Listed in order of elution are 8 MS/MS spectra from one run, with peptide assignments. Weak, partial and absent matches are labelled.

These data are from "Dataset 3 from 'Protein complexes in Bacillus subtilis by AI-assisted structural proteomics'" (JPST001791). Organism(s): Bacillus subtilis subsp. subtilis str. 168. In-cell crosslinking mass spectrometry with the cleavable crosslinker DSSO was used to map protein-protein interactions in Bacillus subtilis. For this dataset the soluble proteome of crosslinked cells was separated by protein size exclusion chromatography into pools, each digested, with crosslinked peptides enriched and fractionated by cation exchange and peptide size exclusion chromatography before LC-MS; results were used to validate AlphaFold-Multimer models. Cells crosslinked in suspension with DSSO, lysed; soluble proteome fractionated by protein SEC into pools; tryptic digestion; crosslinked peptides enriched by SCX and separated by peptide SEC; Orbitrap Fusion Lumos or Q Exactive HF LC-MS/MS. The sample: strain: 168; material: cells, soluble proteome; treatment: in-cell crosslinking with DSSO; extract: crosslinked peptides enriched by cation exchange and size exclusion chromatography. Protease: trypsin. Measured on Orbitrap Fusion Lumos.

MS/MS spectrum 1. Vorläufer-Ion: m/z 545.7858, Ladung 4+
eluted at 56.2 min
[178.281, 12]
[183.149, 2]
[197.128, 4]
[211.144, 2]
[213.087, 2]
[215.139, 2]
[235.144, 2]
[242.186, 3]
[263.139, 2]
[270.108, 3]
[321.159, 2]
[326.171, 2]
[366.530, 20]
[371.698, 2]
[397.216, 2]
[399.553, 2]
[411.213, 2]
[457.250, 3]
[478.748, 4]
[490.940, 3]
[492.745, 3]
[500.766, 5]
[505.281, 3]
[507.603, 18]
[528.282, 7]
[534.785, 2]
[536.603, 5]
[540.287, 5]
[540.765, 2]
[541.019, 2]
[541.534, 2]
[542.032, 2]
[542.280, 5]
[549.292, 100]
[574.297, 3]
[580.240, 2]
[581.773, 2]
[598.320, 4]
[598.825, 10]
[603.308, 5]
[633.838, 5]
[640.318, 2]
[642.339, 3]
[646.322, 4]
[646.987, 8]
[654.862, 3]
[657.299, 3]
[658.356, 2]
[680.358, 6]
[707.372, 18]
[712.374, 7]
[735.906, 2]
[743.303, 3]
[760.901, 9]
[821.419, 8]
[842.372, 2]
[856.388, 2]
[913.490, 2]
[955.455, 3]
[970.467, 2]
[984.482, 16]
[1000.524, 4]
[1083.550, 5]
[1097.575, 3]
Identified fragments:
y2 +C[+71.0371]K	321.159
y4 +AL	505.281
y5 +H	642.339
y8 +GTL	913.490
y8++	457.250
y9 +S	1000.524
y9++	500.766
y10 +P	1097.575
y10++	549.292
y10+++	366.530
y11++ +V	598.825
y11+++	399.553
y12++ +Y	680.358
y17+++	646.987
b2 +IK	242.186
b6	658.356
b7 +Y	821.419
b7++	411.213
b8 +Y	984.482
b8++	492.745
b9 +V	1083.550
b9++	542.280
y10-H2O++	540.287
precursor-NH3++++	541.534
int VP	197.128
int TL	215.139
int YV-CO	235.144
int YV	263.139
int PGD	270.108
int PGDFY	580.240
int PGDFYY	743.303
Sequence: IKPGDFYYVPSGTLHALC[+71.0371]K
Match confidence: probable
Competing matches: nothing close

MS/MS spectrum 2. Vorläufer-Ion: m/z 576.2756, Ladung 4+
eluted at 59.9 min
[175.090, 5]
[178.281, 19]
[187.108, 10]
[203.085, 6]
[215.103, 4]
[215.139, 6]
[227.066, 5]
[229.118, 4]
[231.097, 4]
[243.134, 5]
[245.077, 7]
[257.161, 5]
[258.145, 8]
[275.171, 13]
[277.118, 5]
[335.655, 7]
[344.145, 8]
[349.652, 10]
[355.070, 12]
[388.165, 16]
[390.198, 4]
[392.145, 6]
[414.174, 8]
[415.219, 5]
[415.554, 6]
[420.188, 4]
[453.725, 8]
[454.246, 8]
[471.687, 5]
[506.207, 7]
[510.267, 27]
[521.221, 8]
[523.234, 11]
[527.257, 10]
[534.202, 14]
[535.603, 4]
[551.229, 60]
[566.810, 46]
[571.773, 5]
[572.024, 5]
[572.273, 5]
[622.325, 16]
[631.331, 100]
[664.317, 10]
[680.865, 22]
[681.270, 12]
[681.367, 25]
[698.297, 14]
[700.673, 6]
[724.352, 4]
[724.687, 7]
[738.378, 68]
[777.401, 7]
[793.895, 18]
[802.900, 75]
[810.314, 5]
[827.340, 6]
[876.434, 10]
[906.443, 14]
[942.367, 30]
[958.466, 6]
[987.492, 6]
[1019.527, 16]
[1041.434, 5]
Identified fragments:
y2 +QK	275.171
y3 +D	390.198
y4 +H	527.257
y5 +H	664.317
y6 +L	777.401
y7 +E	906.443
y7++	453.725
y8 +I	1019.527
y8++	510.267
y9++ +I	566.810
y10++ +E	631.331
y11++ +V	680.865
y11+++	454.246
y12++ +D	738.378
y13++ +E	802.900
y13+++	535.603
y14++ +F	876.434
y17+++ +ANY	700.673
y18+++ +A	724.352
b2 +MA	203.085
b4 +AN	388.165
b5 +Y	551.229
b6 +F	698.297
b7 +E	827.340
b8 +D	942.367
b9 +V	1041.434
y2-H2O	257.161
y2-NH3	258.145
y10-H2O++	622.325
y13-H2O++	793.895
b5-NH3	534.202
b6-NH3	681.270
b7-NH3	810.314
a2	175.090
a5	523.234
precursor-H2O++++	571.773
precursor-NH3++++	572.024
int DV-CO	187.108
int DV	215.103
int EI-CO	215.139
int ED-H2O	227.066
int VE	229.118
int EI	243.134
int ED	245.077
int FE	277.118
int EDV	344.145
int FED	392.145
int AANY	420.188
precursor-NH3++++ iso1	572.273
y11++ iso1	681.367
y18+++ iso1	724.687
Sequence: MAANYFEDVEIIELHHDQK
Match confidence: confident
Competing matches: nothing close

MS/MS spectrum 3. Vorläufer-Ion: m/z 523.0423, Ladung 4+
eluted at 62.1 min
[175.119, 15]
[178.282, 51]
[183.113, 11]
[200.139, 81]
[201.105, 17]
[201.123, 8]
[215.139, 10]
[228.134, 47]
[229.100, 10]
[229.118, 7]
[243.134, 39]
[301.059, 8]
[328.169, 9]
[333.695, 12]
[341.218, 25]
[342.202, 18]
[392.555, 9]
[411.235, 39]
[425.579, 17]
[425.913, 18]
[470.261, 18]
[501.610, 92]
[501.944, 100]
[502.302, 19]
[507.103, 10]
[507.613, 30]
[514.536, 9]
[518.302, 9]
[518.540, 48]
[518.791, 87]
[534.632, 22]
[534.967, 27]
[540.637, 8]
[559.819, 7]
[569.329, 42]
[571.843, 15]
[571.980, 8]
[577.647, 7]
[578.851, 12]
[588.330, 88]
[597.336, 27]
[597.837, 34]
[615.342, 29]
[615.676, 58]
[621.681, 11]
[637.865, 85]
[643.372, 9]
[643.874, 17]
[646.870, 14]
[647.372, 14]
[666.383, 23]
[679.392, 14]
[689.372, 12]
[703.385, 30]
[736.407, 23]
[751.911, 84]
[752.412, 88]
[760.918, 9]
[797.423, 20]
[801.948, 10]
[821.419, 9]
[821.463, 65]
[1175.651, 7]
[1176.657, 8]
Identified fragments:
y1 +R	175.119
y7	821.463
y7++	411.235
y9++ +TI	518.302
y11++ +GT	597.336
y12++ +V	646.870
y14++ +PM	760.918
y14+++	507.613
y15+++ +V	540.637
b2 +NL	228.134
b3 +I	341.218
b4 +E	470.261
b5 +V	569.329
b6 +P	666.383
b7 +M	797.423
b14++	751.911
y10-H2O++	559.819
y11-H2O	1175.651
y11-H2O++	588.330
y12-H2O++	637.865
y13-H2O++	703.385
a2	200.139
precursor-H2O++++	518.540
precursor-NH3++++	518.791
int PM-CO	201.105
int EV-CO	201.123
int TI	215.139
int PM	229.100
int EV	229.118
int IE	243.134
int VPM	328.169
int IEV	342.202
y11++ iso1	597.837
y12++ iso1	647.372
b14++ iso1	752.412
y11-H2O iso1	1176.657
Sequence: NLIEVPMVGTTIPHEIIGR
Match confidence: confident
Competing matches: nothing close

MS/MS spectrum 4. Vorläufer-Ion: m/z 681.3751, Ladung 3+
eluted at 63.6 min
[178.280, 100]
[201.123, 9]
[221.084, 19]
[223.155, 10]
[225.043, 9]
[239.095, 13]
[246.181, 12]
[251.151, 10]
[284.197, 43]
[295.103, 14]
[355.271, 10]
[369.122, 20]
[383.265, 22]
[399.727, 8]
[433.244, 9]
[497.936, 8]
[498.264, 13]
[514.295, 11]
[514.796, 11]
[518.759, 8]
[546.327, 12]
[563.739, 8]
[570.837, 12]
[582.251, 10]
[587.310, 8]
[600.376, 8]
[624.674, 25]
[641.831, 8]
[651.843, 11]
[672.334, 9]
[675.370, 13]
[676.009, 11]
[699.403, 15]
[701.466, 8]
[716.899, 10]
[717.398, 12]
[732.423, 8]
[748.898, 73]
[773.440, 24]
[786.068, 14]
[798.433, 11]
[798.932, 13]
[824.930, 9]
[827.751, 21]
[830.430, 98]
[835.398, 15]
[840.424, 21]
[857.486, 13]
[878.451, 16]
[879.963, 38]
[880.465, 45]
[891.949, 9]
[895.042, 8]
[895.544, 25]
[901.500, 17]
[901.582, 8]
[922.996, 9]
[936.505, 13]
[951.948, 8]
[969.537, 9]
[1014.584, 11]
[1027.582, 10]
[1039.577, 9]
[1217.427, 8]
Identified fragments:
y13++	748.898
y14++ +Y	830.430
y15++ +V	879.963
y16++ +L	936.505
y16+++	624.674
b3 +GLL	284.197
b4 +V	383.265
b5 +Y	546.327
y6-NH3	672.334
y13-CH4SO++	716.899
y14-CH4SO++	798.433
a4	355.271
precursor-H2O+++	675.370
y13-CH4SO++ iso1	717.398
y14-CH4SO++ iso1	798.932
y15++ iso1	880.465
Sequence: GLLVYPTM[Oxidation]VLHLDVGRDK
Match confidence: possible
Competing matches: nothing close

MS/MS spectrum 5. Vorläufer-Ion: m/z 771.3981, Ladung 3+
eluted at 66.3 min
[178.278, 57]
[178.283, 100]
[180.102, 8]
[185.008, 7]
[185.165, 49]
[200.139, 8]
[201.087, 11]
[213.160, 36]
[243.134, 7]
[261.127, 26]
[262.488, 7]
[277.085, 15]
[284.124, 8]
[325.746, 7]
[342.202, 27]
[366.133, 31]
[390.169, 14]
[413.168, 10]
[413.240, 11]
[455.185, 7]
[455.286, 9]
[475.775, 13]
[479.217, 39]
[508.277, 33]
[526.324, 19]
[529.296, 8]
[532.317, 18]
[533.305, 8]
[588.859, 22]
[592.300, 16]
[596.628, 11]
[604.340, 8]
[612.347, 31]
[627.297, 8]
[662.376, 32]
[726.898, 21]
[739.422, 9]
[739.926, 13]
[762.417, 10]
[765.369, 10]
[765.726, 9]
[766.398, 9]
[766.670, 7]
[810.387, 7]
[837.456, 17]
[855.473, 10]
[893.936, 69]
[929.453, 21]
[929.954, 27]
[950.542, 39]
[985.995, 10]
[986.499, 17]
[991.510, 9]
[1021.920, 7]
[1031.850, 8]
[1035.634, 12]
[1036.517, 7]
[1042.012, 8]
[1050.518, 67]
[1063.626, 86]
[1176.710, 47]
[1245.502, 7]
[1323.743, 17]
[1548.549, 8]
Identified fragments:
y4	508.277
y7 +PLH	855.473
y15++	893.936
y16++ +A	929.453
y17++ +L	985.995
y18++ +E	1050.518
b2 +LV	213.160
b3 +E	342.202
b4 +L	455.286
b5 +A	526.324
y7-H2O	837.456
y18-NH3++	1042.012
a2	185.165
precursor-NH3+++	765.726
int PAD	284.124
int PADE	413.168
int VELA	413.240
y16++ iso1	929.954
y17++ iso1	986.499
Sequence: LVELAPADELYENPLHPYTK
Match confidence: probable
Competing matches: nothing close

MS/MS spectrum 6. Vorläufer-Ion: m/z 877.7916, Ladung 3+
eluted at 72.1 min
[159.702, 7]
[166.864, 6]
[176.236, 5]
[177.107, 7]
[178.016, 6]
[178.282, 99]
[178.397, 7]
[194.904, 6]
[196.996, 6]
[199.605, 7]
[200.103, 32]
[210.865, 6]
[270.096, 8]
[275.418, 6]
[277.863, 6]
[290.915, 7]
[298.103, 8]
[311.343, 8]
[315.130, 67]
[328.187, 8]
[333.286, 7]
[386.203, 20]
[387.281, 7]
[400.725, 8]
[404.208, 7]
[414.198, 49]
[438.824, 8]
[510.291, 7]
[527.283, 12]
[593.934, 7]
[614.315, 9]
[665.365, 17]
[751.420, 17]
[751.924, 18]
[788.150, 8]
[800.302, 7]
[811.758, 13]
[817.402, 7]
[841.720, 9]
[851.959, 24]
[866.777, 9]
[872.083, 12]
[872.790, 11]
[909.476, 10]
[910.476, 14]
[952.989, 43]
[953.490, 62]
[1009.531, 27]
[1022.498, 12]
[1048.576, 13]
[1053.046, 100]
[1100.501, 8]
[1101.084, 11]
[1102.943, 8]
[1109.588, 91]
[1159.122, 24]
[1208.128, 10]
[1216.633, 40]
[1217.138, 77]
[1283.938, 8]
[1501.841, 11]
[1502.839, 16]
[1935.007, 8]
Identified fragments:
y8	1048.576
y12	1501.841
y12++	751.420
y14++ +SN	851.959
y15++ +D	909.476
y16++ +S	952.989
y17++ +L	1009.531
y18++ +S	1053.046
y19++ +I	1109.588
y20++ +V	1159.122
y21++ +D	1216.633
b2 +AQ	200.103
b3 +D	315.130
b4 +V	414.198
b5 +I	527.283
b6 +S	614.315
y19-NH3++	1101.084
y21-NH3++	1208.128
b3-NH3	298.103
a4	386.203
int DVI	328.187
y12++ iso1	751.924
y16++ iso1	953.490
y21++ iso1	1217.138
y12 iso1	1502.839
Sequence: AQDVISLSDSNPKLDELLENFKR
Match confidence: probable
Competing matches: nothing close

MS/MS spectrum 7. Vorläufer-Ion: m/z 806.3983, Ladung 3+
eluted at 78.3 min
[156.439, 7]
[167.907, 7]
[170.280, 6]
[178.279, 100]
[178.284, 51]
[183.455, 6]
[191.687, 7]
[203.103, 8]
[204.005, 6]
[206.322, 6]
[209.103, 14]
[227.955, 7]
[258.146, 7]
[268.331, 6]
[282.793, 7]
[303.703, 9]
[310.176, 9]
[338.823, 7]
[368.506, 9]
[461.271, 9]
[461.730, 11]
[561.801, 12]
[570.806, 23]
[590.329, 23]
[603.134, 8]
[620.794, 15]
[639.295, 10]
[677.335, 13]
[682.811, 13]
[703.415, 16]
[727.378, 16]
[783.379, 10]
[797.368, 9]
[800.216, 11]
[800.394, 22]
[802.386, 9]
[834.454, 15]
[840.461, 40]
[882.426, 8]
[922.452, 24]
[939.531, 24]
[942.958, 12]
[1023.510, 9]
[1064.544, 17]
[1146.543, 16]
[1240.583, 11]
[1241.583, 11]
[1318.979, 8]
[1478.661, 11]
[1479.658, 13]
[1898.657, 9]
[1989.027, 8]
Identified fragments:
y2 +YK	310.176
y8	922.452
y8++	461.730
y11++ +M[Oxidation]AH	639.295
y12++ +S	682.811
y13 +N	1478.661
b2 +HA	209.103
b6	727.378
b7 +L	840.461
b8 +V	939.531
b10++ +NS	570.806
b10-H2O++	561.801
precursor-H2O+++	800.394
y13 iso1	1479.658
Sequence: HAILEYLVNSM[Oxidation]AHPTADDIYK
Match confidence: probable
Competing matches: nothing close

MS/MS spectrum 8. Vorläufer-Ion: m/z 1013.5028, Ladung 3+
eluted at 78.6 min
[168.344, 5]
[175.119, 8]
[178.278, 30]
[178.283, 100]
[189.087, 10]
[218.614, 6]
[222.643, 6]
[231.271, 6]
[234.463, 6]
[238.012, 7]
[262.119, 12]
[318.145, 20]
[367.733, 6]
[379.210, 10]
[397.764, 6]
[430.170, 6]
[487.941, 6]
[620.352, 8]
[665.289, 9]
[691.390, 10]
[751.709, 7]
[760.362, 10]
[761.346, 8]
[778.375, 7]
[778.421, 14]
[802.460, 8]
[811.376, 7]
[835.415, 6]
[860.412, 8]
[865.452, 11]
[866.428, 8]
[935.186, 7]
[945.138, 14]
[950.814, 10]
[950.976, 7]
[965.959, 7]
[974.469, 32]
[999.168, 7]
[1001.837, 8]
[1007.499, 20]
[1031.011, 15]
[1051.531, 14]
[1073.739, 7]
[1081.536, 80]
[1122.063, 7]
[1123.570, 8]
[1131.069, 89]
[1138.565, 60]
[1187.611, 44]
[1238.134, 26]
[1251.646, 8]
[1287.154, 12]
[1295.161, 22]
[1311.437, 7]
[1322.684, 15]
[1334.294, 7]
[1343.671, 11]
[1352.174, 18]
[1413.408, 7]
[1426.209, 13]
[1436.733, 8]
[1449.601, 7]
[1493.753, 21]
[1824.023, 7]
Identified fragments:
y1 +R	175.119
y3 +GF	379.210
y6 +GAL	620.352
y7 +A	691.390
y8 +S	778.421
y9 +S	865.452
y10 +W	1051.531
y11 +S	1138.565
y12 +I	1251.646
y13 +A	1322.684
y14 +N	1436.733
y15 +G	1493.753
y17++ +TH	866.428
y19++ +TD	974.469
y20++ +I	1031.011
y21++ +T	1081.536
y22++ +V	1131.069
y23++ +I	1187.611
y24++ +T	1238.134
y25++ +N	1295.161
y26++ +N	1352.174
y27+++ +F	950.814
b2 +ST	189.087
b6	665.289
b7 +I	778.375
b18++	950.976
y19-NH3++	965.959
y22-H2O++	1122.063
y26-NH3++	1343.671
b3-H2O	318.145
b7-H2O	760.362
b7-NH3	761.346
b8-NH3	860.412
precursor-H2O+++	1007.499
int FN	262.119
Sequence: STFNNTIVTITDTHGNAISWSSAGALGFR
Match confidence: confident
Competing matches: nothing close